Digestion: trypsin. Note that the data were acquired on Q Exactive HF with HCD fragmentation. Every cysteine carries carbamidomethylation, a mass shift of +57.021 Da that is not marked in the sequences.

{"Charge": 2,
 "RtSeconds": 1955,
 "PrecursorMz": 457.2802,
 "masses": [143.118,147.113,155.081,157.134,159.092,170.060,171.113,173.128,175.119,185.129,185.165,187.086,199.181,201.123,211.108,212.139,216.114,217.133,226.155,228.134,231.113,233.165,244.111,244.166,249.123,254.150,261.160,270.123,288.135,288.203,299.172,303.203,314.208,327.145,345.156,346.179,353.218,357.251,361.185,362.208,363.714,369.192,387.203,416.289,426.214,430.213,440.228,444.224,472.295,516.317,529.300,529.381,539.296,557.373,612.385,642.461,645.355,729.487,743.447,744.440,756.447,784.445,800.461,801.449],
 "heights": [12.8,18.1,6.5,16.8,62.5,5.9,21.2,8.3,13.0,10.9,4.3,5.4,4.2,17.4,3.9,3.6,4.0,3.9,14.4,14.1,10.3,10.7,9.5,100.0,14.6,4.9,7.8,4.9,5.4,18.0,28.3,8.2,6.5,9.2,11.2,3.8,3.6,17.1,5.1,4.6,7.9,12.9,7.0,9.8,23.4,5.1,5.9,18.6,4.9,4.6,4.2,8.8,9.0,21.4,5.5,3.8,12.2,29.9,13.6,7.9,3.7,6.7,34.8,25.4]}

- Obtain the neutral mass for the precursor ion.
  By the relation M = (m/z − 1.00728) × 2, M is 912.546 Da.

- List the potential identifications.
  LGWTVIPK [high]

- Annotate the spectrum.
  y2: 244.166
imm W: 159.092
y7: 800.461
b2: 171.113
GWTV internal: 444.224
y1: 147.113
y3: 357.251
y2-H2O: 226.155
y6: 743.447
WTV-H2O internal: 369.192
a2: 143.118
GWT internal: 345.156
GWT-H2O internal: 327.145
b5-H2O: 539.296
y6-NH3^2: 363.714
WTV internal: 387.203
TVI internal: 314.208
b4-H2O: 440.228

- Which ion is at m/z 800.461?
  The peak at m/z 800.461 belongs to y7, i.e. the last 7 residues (GWTVIPK), charge 1+.

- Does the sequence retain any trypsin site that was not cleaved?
  No, none.

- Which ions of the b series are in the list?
  b2.

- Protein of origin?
  LL-diaminopimelate aminotransferase, chloroplastic (DAP, Q93ZN9), residues 314 to 321.